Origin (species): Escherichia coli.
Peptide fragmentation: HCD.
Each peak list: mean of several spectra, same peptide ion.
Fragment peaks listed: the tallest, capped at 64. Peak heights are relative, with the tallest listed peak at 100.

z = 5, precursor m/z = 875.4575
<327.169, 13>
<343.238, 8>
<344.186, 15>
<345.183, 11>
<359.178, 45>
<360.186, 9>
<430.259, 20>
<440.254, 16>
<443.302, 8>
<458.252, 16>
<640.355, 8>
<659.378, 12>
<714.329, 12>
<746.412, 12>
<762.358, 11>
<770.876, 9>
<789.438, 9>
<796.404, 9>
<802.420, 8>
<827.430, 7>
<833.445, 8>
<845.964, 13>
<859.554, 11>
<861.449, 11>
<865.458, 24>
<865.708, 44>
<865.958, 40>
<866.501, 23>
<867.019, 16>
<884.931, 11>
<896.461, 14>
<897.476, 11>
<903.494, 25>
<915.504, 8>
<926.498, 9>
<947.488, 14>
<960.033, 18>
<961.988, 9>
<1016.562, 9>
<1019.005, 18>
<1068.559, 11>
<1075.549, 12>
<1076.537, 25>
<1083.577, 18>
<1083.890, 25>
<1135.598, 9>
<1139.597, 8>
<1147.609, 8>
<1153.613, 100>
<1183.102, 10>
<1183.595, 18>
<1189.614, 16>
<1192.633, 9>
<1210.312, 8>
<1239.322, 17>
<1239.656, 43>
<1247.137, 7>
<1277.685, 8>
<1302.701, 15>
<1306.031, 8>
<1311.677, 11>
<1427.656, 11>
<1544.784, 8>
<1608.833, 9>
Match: IMNVSLSGIPLGEWRDLTDDELIDLFKLIENSSSEAKPK [confident]
Residues whose order the peaks leave open: I1-N3, S5-L6, P10-L11, G12-E21, F26-K27, S34-E35, A36-K39
Identified fragments: 1153.613 -> y30^3+ | 359.178 -> b3 | 1239.656 -> y33^3+ isotope | 1076.537 -> y10 | 903.494 -> y16^2+ | 430.259 -> a4 | 960.033 -> y17^2+ | 1083.577 -> y28^3+ | 1239.322 -> y33^3+ | 1189.614 -> y11 | 458.252 -> b4 | 1302.701 -> y12 | 947.488 -> y9 | 845.964 -> y15^2+ | 746.412 -> y7 | 659.378 -> y6 | 345.183 -> int. SLSG | 897.476 -> b9-18 | 789.438 -> y14^2+ | 360.186 -> b3 isotope | 1016.562 -> y18^2+ | 640.355 -> y17^3+ | 1210.312 -> y32^3+ | 802.420 -> b8 | 833.445 -> y8 | 915.504 -> b9 | 1306.031 -> y35^3+ | 443.302 -> y4